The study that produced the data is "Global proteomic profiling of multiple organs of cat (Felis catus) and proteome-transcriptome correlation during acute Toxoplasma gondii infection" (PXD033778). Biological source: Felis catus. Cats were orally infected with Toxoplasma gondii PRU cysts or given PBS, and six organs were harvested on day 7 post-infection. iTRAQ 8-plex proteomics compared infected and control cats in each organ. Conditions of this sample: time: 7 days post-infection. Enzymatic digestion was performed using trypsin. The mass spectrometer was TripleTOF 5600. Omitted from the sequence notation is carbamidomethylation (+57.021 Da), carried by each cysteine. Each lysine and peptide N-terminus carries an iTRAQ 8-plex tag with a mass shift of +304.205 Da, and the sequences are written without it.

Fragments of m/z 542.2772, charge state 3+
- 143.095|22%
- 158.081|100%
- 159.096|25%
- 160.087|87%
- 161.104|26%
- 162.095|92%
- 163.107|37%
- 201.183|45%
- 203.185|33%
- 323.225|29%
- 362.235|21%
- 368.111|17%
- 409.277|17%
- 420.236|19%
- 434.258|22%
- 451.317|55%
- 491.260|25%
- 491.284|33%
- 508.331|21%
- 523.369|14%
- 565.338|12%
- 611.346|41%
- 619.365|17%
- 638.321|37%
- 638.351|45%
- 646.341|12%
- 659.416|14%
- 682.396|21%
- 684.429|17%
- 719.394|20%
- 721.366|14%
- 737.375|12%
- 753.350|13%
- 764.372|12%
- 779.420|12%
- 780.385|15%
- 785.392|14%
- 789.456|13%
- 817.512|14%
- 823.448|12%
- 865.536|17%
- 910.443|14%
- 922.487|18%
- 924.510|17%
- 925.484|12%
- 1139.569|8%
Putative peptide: EGFM(ox)GTACK (confidence 99%)
Modifications: oxidation on M4 | Elemental formula: C55[13C]14H113N17[15N]2O21S2 | Intensity explained: 20% | Protein's organism: Felis catus | Precursor neutral mass: 1623.810 Da | Stretches of unproven order: G5-T6
What each peak is:
mz,ion
434.26,b1
451.32,y1
491.28,b2
611.35,y2
638.35,b3
682.40,y3
785.39,b4
823.45,y5-NH3